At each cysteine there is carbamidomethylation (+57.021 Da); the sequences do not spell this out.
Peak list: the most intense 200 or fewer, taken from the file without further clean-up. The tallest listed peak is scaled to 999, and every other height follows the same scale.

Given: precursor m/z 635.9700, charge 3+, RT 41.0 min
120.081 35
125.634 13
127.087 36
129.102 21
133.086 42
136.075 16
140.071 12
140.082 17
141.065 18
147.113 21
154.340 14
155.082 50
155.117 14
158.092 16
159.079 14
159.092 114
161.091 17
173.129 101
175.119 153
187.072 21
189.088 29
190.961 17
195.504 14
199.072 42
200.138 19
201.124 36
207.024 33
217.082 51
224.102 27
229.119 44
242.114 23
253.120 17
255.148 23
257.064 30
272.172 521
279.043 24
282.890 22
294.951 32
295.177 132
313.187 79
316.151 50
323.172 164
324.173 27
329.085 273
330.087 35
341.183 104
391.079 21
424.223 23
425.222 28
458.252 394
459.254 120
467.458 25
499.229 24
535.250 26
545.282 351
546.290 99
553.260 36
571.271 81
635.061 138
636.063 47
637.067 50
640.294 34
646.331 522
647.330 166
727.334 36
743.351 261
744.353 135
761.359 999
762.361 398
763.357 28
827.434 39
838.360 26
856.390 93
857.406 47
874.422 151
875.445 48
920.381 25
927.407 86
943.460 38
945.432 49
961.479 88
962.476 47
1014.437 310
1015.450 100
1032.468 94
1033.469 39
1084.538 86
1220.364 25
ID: GPSVTESSEASLDTSWPR
Probability: 0.90
Other candidates: -
Modified residues: none
Formula: C80H124N22O32
Backbone bonds with an ion: 11 of 17
Organism: Homo sapiens
Precursor neutral mass: 1904.888 Da
Residues whose order the peaks leave open: G1-P2, T5-E6, S7-A10, S11-L12
Peak annotations:
127.087,a2
155.082,b2
158.092,y1-NH3
159.092,imm(W)
161.091,int. TS-CO
173.129,int. VT-CO
175.119,y1
189.088,int. TS
199.072,int. ES-H2O
201.124,int. VT
217.082,int. ES
224.102,b3-H2O
229.119,int. LD
242.114,b3
255.148,y2-NH3
272.172,y2
313.187,a4
316.151,int. SLD
323.172,b4-H2O
324.173,b4-H2O isotope
341.183,b4
424.223,b5-H2O
458.252,y3
459.254,y3 isotope
545.282,y4
546.290,y4 isotope
553.260,b6-H2O
571.271,b6
640.294,b7-H2O
646.331,y5
647.330,y5 isotope
727.334,b8-H2O
743.351,y6-H2O
744.353,y6-H2O isotope
761.359,y6
762.361,y6 isotope
763.357,y6 2nd isotope
927.407,b10-H2O
943.460,y8-H2O
961.479,y8
962.476,y8 isotope
1014.437,b11-H2O

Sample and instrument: Sample origin: Homo sapiens. Protein cleavage by trypsin. The peptide ions were fragmented by HCD.